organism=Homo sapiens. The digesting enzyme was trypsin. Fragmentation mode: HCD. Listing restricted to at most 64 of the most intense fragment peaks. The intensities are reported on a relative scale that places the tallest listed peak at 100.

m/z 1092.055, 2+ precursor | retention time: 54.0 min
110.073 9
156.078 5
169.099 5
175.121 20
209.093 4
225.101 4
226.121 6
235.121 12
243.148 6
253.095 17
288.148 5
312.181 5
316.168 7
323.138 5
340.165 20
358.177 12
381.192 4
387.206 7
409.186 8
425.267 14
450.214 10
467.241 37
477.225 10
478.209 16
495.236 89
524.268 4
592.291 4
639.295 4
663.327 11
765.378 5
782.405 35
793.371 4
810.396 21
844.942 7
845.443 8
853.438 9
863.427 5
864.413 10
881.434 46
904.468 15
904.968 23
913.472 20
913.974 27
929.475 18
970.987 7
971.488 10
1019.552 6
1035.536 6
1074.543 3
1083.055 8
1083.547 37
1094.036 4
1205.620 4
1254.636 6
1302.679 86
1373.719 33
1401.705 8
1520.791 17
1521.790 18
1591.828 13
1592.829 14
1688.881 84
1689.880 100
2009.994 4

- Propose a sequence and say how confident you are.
  NKDHPAFAPLYFPMELHR
Posterior probability: 99%
Other candidates: none found

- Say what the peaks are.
  110.073: imm(H)
169.099: int. PA
175.121: y1
225.101: int. DH-28
226.121: b2-17
235.121: int. HP
243.148: b2
253.095: int. DH
312.181: y2
316.168: int. PAF
340.165: b3-18
358.177: b3
381.192: int. KDH
387.206: int. PAFA
425.267: y3
467.241: a4
477.225: b4-18
478.209: b4-17
495.236: b4
592.291: b5
663.327: b6
765.378: y6-17
782.405: y6
793.371: b7-17
810.396: b7
844.942: y14^2
845.443: y14^2 iso1
853.438: a8
863.427: b8-18
864.413: b8-17
881.434: b8
904.468: y15-18^2
904.968: y15-18^2 iso1
913.472: y15^2
913.974: y15^2 iso1
929.475: y7
970.987: y16^2
971.488: y16^2 iso1
1074.543: b10-17
1083.055: prec-18^2
1083.547: prec-17^2
1205.620: y9
1254.636: b11
1302.679: y10
1373.719: y11
1401.705: b12
1520.791: y12
1521.790: y12 iso1
1591.828: y13
1592.829: y13 iso1
1688.881: y14
1689.880: y14 iso1

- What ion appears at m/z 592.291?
  The m/z 592.291 peak is b5, meaning the first 5 residues (NKDHP), charge 1+.

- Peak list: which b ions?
  b2, b3, b4, b5, b6, b7, b8, b11 and b12.